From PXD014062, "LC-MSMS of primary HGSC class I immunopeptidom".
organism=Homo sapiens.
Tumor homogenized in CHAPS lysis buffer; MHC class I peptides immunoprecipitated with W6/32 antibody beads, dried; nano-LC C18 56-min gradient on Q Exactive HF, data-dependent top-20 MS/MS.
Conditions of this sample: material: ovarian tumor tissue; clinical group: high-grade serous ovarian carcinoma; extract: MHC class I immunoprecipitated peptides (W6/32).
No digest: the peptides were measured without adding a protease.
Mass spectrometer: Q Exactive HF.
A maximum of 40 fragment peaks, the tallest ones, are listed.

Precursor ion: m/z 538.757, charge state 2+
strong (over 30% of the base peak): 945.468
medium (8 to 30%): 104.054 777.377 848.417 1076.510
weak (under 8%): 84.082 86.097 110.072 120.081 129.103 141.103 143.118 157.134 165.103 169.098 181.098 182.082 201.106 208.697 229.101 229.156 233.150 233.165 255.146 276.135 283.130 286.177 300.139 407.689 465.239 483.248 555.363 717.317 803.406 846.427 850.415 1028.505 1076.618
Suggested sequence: MPASAADFGPL
Probability correct: 0.95
Modified residues: none
Molecular formula: C48H73N11O15S
Calculated mass: 1075.5008 Da
Intensity explained: 82%
Backbone bonds with an ion: 5 of 10
From protein: Immediate early response gene 5-like protein (IER5L, Q5T953)
Location: 82-92
Neutral mass: 1075.499 Da
Residues the ladder does not order: S4-F8, P10-L11
Annotation: y2 at 229.156 | y3 at 286.177 | y8 at 777.377 | y9 at 848.417 | y10 at 945.468 | b2 at 229.101 | b3 at 300.139 | a2 at 201.106 | prec at 1076.510 | PA-CO internal at 141.103 | PA internal at 169.098 | Imm-L/I at 86.097 | Imm-M at 104.054 | Imm-F at 120.081